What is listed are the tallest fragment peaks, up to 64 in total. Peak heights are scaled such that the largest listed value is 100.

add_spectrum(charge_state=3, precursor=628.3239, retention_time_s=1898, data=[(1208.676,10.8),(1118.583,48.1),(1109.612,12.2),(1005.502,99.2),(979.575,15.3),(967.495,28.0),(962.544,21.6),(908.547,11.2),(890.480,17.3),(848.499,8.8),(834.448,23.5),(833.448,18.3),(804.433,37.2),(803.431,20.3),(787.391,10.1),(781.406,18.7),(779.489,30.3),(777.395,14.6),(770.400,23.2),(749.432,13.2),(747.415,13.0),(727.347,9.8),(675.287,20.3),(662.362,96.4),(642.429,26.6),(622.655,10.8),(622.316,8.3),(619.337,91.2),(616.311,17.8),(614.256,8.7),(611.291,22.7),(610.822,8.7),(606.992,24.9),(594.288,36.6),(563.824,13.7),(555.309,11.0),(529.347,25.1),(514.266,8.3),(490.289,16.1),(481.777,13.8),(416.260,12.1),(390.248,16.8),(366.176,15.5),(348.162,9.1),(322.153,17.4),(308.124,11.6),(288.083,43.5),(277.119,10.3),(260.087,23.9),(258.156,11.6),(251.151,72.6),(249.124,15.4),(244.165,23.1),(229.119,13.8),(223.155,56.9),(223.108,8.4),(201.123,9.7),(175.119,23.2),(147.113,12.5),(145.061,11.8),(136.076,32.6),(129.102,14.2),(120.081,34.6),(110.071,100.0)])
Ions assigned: 110.07 is Imm-H; 120.08 is Imm-F; 175.12 is y1; 258.16 is y2-CH4SO; 322.15 is y2; 481.78 is b9^2+; 555.31 is b10^2+; 606.99 is precursor-CH4SO^3+; 611.29 is y5-CH4SO; 622.32 is precursor-H2O^3+; 622.66 is precursor-NH3^3+; 675.29 is y5; 749.43 is b7; 781.41 is b14^2+; 848.50 is b8; 962.54 is b9; 1109.61 is b10; 1208.68 is b11
Peptide call: APIRPDVVNFVHTN[Deamidated]M[Oxidation]R
Certainty: leaning
Alternatives: none in contention

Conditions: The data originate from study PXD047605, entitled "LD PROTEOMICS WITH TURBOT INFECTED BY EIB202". The sample was obtained from Scophthalmus maximus. Experimental condition: material: liver lipid droplets; time: 48 hours post-injection; treatment: PBS injection (control). The proteins were cleaved with trypsin. Peptides were fragmented with HCD and the spectra were recorded on Q Exactive HF.